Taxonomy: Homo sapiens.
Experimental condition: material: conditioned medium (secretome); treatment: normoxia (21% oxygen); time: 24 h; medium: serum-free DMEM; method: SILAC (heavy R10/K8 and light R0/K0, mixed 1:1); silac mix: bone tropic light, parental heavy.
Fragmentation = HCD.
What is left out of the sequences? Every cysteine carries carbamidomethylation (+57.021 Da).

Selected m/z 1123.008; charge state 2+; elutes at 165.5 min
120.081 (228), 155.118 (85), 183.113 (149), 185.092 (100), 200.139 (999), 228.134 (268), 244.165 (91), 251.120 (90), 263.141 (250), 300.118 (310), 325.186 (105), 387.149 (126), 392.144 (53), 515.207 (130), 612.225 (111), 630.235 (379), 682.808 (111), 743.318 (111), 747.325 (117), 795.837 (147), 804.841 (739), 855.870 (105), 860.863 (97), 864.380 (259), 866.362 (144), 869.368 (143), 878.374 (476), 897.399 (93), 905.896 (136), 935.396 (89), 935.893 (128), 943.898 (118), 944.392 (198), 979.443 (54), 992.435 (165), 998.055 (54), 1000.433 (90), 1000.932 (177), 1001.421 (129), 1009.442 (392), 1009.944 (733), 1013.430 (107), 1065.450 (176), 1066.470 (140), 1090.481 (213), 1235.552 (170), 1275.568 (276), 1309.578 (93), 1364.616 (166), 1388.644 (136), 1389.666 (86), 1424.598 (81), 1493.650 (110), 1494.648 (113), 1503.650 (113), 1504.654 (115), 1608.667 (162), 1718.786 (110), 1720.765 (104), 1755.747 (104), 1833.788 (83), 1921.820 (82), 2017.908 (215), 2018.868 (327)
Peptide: NLPSDSQDLGQHGLEEDFML (prob. 99%)
Mods: none; Formula: C95H145N25O36S
Peak assignments:
120.081 228 F immonium
155.118 85 unassigned
183.113 149 unassigned
185.092 100 unassigned
200.139 999 a2
228.134 268 b2
244.165 91 unassigned
251.120 90 unassigned
263.141 250 y2
300.118 310 internal PSD
325.186 105 b3
387.149 126 internal PSDS
392.144 53 internal EDF
515.207 130 internal PSDSQ
612.225 111 unassigned
630.235 379 internal PSDSQD
682.808 111 unassigned
743.318 111 unassigned
747.325 117 unassigned
795.837 147 unassigned
804.841 739 unassigned
855.870 105 unassigned
860.863 97 unassigned
864.380 259 unassigned
866.362 144 unassigned
869.368 143 unassigned
878.374 476 unassigned
897.399 93 unassigned
905.896 136 unassigned
935.396 89 unassigned
935.893 128 unassigned
943.898 118 unassigned
944.392 198 unassigned
979.443 54 unassigned
992.435 165 unassigned
998.055 54 unassigned
1000.433 90 y18-H2O^2+
1000.932 177 y18-NH3^2+
1001.421 129 unassigned
1009.442 392 y18^2+
1009.944 733 y18^2+ M+1
1013.430 107 unassigned
1065.450 176 unassigned
1066.470 140 unassigned
1090.481 213 y9
1235.552 170 unassigned
1275.568 276 y11
1309.578 93 unassigned
1364.616 166 unassigned
1388.644 136 y12
1389.666 86 unassigned
1424.598 81 unassigned
1493.650 110 unassigned
1494.648 113 unassigned
1503.650 113 unassigned
1504.654 115 unassigned
1608.667 162 unassigned
1718.786 110 y15
1720.765 104 b16
1755.747 104 unassigned
1833.788 83 y16
1921.820 82 unassigned
2017.908 215 unassigned
2018.868 327 unassigned